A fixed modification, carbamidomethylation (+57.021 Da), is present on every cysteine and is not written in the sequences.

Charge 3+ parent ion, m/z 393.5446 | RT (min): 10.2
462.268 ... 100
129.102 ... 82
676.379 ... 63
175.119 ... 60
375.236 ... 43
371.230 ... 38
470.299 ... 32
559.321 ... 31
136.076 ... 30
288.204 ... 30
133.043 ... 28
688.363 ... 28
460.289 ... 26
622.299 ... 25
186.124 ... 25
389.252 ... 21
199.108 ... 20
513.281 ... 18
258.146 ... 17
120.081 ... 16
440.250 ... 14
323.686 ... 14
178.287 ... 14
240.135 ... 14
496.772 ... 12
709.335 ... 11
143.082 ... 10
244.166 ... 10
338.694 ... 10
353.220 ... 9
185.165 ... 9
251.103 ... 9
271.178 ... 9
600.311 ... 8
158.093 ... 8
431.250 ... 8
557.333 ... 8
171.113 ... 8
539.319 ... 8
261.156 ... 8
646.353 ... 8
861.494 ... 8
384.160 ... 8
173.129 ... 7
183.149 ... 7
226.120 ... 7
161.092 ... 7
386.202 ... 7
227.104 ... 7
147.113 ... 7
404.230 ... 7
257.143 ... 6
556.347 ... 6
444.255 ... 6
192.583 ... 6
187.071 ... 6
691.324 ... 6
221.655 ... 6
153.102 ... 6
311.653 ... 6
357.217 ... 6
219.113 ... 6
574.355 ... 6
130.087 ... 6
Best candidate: KELVSCSSLR, probability 99%
PTMs: only the fixed ones | Elemental formula: C48H87N15O17S | Error: -0.5 ppm | Explained intensity: 42% | Bond coverage: 8 of 9 | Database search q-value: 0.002 | From protein: Tudor domain-containing protein 6 (Tdrd6, P61407) | Protein's organism: Mus musculus | Observed mass: 1177.612 Da | Residues whose order the peaks leave open: K1-E2
Labelled peaks:
175.12  y(1)
288.20  y(2)
375.24  y(3)
462.27  y(4)
622.30  y(5)
311.65  y(5)++
709.34  y(6)
258.15  b(2)
371.23  b(3)
470.30  b(4)
557.33  b(5)
158.09  y(1)-NH3
271.18  y(2)-NH3
444.26  y(4)-H2O
691.32  y(6)-H2O
240.14  b(2)-H2O
353.22  b(3)-H2O
539.32  b(5)-H2O
133.04  imm(C(cam))

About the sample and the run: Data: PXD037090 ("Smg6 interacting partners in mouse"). The sample comes from Mus musculus. Conditions of this sample: material: chromatoid body from testis; genotype: control (Smg6 floxed, Ngn3-Cre negative); extract: DDX4 immunoprecipitation (chromatoid body isolation). Enzyme: trypsin. These are HCD spectra acquired on LTQ Orbitrap Elite.